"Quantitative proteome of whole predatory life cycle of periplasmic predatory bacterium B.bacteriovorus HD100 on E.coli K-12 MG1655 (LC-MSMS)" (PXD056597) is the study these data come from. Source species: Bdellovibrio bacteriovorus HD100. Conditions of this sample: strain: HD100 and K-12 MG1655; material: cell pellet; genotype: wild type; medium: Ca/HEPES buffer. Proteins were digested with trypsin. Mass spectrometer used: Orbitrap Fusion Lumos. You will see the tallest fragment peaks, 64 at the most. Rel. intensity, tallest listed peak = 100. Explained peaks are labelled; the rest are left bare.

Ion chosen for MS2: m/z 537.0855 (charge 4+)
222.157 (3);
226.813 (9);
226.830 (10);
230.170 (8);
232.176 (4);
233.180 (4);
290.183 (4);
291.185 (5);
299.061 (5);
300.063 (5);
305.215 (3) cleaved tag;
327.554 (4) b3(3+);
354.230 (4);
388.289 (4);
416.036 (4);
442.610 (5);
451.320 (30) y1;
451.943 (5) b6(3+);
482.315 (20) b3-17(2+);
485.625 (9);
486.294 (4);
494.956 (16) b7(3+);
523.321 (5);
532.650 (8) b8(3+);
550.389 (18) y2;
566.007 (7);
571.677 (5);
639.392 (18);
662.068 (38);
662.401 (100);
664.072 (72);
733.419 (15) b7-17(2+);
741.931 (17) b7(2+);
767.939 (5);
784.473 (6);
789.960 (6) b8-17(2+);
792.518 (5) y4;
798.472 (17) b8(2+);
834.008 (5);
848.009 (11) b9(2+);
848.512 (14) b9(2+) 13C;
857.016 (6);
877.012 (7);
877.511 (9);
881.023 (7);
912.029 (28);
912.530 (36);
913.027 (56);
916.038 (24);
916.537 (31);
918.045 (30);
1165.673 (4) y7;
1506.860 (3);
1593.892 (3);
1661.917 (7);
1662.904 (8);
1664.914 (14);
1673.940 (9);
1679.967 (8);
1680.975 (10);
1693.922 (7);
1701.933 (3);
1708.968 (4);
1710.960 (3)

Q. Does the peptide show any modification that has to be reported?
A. Yes, the peptide is modified: a TMTpro tag on the N-terminus, a TMTpro tag on K2 and a TMTpro tag on K10.

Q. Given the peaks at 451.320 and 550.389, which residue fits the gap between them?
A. Delta = 99.069; match: valine (V) (residue mass 99.068).

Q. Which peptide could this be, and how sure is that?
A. [TMTpro]-SK[TMTpro]RPFEELVK[TMTpro]
Confidence: 0.95

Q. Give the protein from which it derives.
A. peptidylprolyl isomerase (ppiD, Q6MRQ5), residues 158 to 167.